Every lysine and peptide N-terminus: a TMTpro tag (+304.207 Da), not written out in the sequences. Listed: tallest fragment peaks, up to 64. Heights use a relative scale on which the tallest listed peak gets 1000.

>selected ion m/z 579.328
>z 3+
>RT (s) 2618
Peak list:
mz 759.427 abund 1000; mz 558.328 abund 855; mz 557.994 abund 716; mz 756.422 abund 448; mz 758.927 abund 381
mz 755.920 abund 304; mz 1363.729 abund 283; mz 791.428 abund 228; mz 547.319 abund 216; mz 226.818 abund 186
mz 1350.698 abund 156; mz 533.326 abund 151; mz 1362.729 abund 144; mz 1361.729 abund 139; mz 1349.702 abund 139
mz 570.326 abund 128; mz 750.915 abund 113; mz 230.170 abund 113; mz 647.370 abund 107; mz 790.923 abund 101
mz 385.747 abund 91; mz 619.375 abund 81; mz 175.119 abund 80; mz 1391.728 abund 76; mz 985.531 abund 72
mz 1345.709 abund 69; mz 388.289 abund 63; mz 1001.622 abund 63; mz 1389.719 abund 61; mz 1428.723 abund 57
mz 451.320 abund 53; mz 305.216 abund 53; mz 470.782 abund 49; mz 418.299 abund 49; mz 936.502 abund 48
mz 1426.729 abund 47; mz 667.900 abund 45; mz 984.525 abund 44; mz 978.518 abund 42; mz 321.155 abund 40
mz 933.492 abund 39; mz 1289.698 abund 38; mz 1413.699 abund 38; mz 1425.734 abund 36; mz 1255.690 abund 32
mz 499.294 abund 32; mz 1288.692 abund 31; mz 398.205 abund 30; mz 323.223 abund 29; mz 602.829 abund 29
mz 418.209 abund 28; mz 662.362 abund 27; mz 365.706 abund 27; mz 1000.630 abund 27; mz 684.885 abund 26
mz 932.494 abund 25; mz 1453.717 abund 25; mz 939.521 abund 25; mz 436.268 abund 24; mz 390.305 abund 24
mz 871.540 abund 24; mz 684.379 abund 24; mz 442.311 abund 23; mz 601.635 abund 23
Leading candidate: LDNM(ox)ATKYR (prob. 90%)
Modified residues: oxidation on M4
Molecular formula: C63[13C]14H128N16[15N]4O22S
Calculated monoisotopic mass: 1734.9584 Da
Order taken from the database: M4-A5, K7-Y8
Fragment assignments: 175.119 y1 | 305.216 intact tag | 321.155 y2-17 | 385.747 y3^2 | 390.305 a1 | 418.299 b1 | 436.268 y4^2 | 533.326 b2 | 557.994 p-64^3 | 558.328 p-64^3 iso1 | 619.375 a3 | 647.370 b3 | 871.540 y4

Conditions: The digesting enzyme was trypsin. The instrument was Orbitrap Fusion Lumos.